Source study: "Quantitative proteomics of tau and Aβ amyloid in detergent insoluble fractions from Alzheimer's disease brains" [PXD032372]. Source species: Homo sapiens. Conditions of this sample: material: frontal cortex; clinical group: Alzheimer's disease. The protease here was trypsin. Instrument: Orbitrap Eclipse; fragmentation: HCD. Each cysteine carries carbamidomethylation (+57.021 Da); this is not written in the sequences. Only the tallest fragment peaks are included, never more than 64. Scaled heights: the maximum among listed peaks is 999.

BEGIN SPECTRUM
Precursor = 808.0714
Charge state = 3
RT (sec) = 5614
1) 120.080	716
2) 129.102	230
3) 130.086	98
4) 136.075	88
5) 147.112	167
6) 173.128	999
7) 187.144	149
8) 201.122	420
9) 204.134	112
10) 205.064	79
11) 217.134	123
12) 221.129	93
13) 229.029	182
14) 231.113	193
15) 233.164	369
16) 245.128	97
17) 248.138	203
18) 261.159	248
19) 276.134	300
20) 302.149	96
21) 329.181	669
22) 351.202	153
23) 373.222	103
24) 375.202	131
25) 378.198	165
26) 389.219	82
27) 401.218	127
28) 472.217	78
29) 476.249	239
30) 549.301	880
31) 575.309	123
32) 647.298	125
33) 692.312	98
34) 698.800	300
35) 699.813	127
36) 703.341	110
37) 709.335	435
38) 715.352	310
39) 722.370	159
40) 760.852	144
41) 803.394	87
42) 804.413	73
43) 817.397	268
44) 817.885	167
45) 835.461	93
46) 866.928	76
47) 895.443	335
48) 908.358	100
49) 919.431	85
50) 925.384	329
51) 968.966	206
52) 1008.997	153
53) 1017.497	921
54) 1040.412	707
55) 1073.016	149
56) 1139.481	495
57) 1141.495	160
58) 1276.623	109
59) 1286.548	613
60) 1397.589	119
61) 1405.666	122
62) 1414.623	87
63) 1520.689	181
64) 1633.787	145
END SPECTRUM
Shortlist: {"LFQPFGVIDECTVLRGPDGSSK": "99%"}
Elemental formula: C107H168N28O34S
Error: -3.1 ppm
Backbone bonds with an ion: 13 of 21
Source protein: CUGBP Elav-like family member 5 (CELF5, Q8N6W0)
Protein's organism: Homo sapiens
Residues the ladder does not order: L1-F2, C11-L14, G16-D18, G19-S21
Ions assigned: 120.080 [F immonium], 129.102 [y1-18], 130.086 [y1-17], 147.112 [y1], 233.164 [a2], 261.159 [b2], 302.149 [PFG internal], 378.198 [y4], 389.219 [b3], 401.218 [PFGV internal], 647.298 [y7], 703.341 [y13^2], 760.852 [y14^2], 803.394 [y8], 817.397 [y15^2], 866.928 [y16^2], 895.443 [y17^2], 968.966 [y18^2], 1008.997 [y19-17^2], 1017.497 [y19^2], 1073.016 [y20-17^2], 1276.623 [y12], 1405.666 [y13], 1520.689 [y14], 1633.787 [y15]